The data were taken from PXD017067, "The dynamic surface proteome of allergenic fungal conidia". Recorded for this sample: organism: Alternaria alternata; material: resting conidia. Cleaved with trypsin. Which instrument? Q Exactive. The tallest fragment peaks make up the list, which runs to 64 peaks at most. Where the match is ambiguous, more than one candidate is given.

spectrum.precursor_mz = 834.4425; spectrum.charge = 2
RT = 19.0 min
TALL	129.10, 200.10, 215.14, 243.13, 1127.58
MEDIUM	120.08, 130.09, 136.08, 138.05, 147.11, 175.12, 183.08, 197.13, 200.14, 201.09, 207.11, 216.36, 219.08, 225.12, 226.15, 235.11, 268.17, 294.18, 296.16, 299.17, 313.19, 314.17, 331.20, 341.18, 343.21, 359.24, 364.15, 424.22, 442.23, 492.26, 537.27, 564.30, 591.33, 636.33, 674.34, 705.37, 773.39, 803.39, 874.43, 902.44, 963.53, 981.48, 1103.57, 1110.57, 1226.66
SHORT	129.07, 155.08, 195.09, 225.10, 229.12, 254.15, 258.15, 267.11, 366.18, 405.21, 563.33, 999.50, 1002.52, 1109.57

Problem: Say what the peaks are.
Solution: 147.11 [y1]; 294.18 [y2]; 537.27 [y4]; 636.33 [y5]; 773.39 [y6]; 902.44 [y7]; 1127.58 [y9]; 564.30 [y9^2]; 1226.66 [y10]; 243.13 [b2]; 314.17 [b3]; 442.23 [b4]; 129.10 [y1-18]; 130.09 [y1-17]; 405.21 [y3-18]; 1109.57 [y9-18]; 1110.57 [y9-17]; 225.12 [b2-18]; 296.16 [b3-18]; 424.22 [b4-18]; 215.14 [a2]; 197.13 [internal VP]; 200.10 [internal AQ]; 226.15 [internal PK]; 258.15 [internal KE]; 267.11 [internal EH]; 299.17 [internal AQV]; 313.19 [internal IAQ]; 366.18 [internal EHV]; 492.26 [internal PKEH]; 591.33 [internal PKEHV]; 705.37 [internal PKEHVN]; 120.08 [immonium F]

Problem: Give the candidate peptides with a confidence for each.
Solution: EIAQVPKEHVNEFK
How sure: 0.99
Not ruled out: nothing close

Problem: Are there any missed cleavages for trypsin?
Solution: The missed-cleavage count is 1, with no cut after K7.

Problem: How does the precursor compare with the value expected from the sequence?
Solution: From the calculated m/z, 834.4412, an error of +1.5 ppm follows.